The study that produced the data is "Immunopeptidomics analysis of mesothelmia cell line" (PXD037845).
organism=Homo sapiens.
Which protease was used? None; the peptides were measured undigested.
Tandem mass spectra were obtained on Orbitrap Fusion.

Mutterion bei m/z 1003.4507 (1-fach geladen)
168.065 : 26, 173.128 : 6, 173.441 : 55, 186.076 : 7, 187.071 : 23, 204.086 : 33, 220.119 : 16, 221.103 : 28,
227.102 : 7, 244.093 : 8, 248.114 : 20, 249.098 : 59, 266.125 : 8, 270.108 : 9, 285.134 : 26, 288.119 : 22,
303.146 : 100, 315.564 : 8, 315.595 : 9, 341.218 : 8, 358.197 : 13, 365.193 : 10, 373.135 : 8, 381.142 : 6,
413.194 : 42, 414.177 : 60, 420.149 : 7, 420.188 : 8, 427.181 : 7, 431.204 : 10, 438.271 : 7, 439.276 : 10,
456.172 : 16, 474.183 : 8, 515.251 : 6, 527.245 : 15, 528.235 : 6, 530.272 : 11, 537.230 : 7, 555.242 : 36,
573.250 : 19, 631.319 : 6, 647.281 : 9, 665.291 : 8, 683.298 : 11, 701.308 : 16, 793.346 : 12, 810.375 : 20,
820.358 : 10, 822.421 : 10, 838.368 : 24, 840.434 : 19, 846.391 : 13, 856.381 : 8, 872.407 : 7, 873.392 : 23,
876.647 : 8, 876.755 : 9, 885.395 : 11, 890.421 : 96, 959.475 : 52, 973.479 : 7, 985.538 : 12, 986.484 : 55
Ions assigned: 303.15: y(2) +HF; 431.20: y(3) +Q; 530.27: y(4) +V; 631.32: y(5) +T; 187.07: b(2) +GE; 244.09: b(3) +G; 373.14: b(4) +E; 474.18: b(5) +T; 573.25: b(6) +V; 701.31: b(7) +Q; 838.37: b(8) +H; 285.13: y(2)-H2O; 413.19: y(3)-H2O; 456.17: b(5)-H2O; 555.24: b(6)-H2O; 683.30: b(7)-H2O; 820.36: b(8)-H2O; 810.38: a(8); 270.11: internal GET-H2O; 288.12: internal GET; 365.19: internal VQH
Best hit: GEGETVQHF, probability 99%
Monoisotopic mass: 1002.4407 Da
Share of listed intensity explained: 35%
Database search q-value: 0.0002
Protein match: Zinc finger and BTB domain-containing protein 10 (ZBTB10, Q96DT7)